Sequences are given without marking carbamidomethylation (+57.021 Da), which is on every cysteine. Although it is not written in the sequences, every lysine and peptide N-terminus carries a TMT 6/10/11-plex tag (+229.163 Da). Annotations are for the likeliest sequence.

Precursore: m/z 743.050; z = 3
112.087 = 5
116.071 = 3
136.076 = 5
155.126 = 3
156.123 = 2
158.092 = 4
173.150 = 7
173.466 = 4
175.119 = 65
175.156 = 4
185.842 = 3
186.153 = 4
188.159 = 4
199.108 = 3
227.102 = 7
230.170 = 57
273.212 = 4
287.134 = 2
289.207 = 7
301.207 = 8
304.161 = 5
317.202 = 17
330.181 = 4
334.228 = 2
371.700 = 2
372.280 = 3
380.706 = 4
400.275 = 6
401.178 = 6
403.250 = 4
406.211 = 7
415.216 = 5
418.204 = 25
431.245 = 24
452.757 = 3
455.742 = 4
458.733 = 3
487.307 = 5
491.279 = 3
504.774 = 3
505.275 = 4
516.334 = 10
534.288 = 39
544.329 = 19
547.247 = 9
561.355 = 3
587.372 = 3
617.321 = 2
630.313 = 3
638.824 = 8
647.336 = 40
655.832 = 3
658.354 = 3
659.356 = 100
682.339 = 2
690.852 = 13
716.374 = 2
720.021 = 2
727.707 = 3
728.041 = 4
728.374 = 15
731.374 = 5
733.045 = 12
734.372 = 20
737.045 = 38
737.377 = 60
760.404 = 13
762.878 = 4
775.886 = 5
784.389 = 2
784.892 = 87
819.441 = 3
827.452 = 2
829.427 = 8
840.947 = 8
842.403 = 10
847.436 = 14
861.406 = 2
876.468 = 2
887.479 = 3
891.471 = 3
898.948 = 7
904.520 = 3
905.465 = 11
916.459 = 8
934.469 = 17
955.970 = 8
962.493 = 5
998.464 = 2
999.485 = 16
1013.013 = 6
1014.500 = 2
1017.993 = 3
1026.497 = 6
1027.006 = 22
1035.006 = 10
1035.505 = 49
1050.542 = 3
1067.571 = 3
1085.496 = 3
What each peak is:
- 112.087: immonium R-NH3
- 136.076: immonium Y
- 158.092: y1-NH3
- 175.119: y1
- 199.108: internal PE-CO
- 227.102: internal PE
- 230.170: whole tag
- 287.134: y2-NH3
- 289.207: a1
- 304.161: y2
- 317.202: b1
- 401.178: y3-NH3
- 403.250: a2
- 418.204: y3
- 431.245: b2
- 452.757: y5^2
- 487.307: internal KE
- 516.334: a3
- 534.288: y6^2
- 544.329: b3
- 547.247: y4
- 638.824: y8-NH3^2
- 647.336: y8^2
- 659.356: b4
- 682.339: y9-NH3^2
- 690.852: y9^2
- 734.372: y10^2
- 737.045: prec-H2O^3
- 737.377: prec-NH3^3
- 760.404: b5
- 775.886: y11-H2O^2
- 784.892: y11^2
- 819.441: a6
- 829.427: b6-H2O
- 840.947: b11^2
- 842.403: y12^2
- 847.436: b6
- 876.468: internal PEYKE
- 887.479: y5-NH3
- 898.948: y13^2
- 905.465: b12^2
- 916.459: b7-H2O
- 934.469: b7
- 955.970: y14^2
- 962.493: b13^2
- 1014.500: b8-NH3
- 1027.006: b14^2
- 1050.542: y6-NH3
- 1067.571: y6
Assignment: SNLDTSSPEYKENER (fairly high)
Mods: only the fixed ones
Formula: C88[13C]8H153N23[15N]2O35
Calculated monoisotopic mass: 2226.1170 Da
Backbone bonds with an ion: 13 of 14
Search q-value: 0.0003
Protein match: methylcrotonoyl-CoA carboxylase (CTHT_0013320, G0S1E6)
Observed mass: 2226.128 Da

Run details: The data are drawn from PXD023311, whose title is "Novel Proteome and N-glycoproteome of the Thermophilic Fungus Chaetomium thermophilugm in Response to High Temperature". Source species: Thermochaetoides thermophila. Sample conditions: strain: CGMCC 3.17990; material: mycelium; medium: CCM medium; time: 3 days growth; temperature: 30, 50 and 55 °C mixed in one TMT set; fraction: 4. The proteins were cleaved with trypsin. Instrument used: Q Exactive Plus. Fragmentation used: HCD.